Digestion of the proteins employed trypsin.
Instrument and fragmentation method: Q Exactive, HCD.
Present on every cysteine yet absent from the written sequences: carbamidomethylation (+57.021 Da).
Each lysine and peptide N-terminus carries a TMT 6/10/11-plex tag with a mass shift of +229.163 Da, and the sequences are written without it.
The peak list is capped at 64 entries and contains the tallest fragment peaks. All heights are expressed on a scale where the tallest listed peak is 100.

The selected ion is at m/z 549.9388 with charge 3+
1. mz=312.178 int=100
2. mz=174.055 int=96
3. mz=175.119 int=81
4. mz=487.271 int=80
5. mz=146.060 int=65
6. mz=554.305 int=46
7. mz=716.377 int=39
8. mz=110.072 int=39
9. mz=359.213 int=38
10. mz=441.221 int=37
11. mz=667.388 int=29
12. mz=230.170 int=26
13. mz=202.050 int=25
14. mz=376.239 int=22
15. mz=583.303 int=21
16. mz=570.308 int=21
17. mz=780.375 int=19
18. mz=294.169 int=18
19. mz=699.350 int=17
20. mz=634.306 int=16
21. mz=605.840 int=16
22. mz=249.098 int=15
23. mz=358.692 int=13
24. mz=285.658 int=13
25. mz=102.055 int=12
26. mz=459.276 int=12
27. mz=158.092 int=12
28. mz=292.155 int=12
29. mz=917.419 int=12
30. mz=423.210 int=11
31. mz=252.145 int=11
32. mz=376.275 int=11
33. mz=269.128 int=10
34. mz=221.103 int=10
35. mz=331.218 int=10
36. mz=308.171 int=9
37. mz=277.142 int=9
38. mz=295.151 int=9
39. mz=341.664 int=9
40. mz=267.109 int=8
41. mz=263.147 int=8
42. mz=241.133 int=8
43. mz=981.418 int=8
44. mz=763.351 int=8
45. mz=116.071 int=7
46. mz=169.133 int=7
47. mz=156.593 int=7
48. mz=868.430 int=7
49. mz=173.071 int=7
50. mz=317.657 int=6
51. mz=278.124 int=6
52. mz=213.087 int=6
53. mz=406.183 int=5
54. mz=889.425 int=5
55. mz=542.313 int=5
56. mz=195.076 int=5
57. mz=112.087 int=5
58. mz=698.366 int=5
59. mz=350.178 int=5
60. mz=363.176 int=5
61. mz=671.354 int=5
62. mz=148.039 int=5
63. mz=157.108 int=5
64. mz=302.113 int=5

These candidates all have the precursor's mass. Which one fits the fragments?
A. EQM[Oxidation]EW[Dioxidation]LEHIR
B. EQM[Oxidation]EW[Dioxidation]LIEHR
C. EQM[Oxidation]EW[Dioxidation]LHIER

B

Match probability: 90%
Fragment matches: 102.055 is imm(E) | 110.072 is imm(H) | 112.087 is imm(R-NH3) | 156.593 is y2^2 | 157.108 is y1-H2O | 158.092 is y1-NH3 | 175.119 is y1 | 230.170 is whole tag | 249.098 is int EH-H2O | 267.109 is int EH | 294.169 is y2-H2O | 295.151 is y2-NH3 | 312.178 is y2 | 331.218 is a1 | 359.213 is b1 | 423.210 is y3-H2O | 441.221 is y3 | 459.276 is a2 | 487.271 is b2 | 554.305 is y4 | 570.308 is b3-CH4SO | 634.306 is b3 | 667.388 is y5 | 699.350 is b4-CH4SO | 763.351 is b4 | 868.430 is y6-NH3 | 917.419 is b5-CH4SO | 981.418 is b5